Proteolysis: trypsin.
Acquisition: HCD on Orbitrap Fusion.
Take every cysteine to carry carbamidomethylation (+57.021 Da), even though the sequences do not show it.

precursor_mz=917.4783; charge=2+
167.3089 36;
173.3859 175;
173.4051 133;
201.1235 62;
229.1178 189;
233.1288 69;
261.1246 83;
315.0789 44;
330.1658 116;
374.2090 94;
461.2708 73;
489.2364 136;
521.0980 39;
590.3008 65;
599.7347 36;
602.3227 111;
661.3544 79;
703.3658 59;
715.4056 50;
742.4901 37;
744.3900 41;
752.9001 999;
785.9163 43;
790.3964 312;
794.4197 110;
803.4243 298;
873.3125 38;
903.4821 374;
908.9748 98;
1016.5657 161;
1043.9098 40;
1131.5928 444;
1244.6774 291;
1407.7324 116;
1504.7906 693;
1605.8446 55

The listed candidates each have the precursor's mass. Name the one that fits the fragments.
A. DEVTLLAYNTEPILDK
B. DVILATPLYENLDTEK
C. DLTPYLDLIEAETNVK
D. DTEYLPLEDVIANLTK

The peptide is DLTPYLDLIEAETNVK (C).

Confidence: secure, 99%
Annotated peaks:
y13^2 752.9001
y13 1504.7906
y10 1131.5928
y8 903.4821
y7 790.3964
y14^2 803.4243
y11 1244.6774
b2 229.1178
y9 1016.5657
int PYLD 489.2364
b3 330.1658
y12 1407.7324
int PYLDL 602.3227
y14-18^2 794.4197
p-17^2 908.9748
int PYL 374.2090
int PY 261.1246
y6 661.3544
y4 461.2708
int PY-28 233.1288
a2 201.1235
b6 703.3658
y14 1605.8446
int PYLDLI 715.4056
y13-17^2 744.3900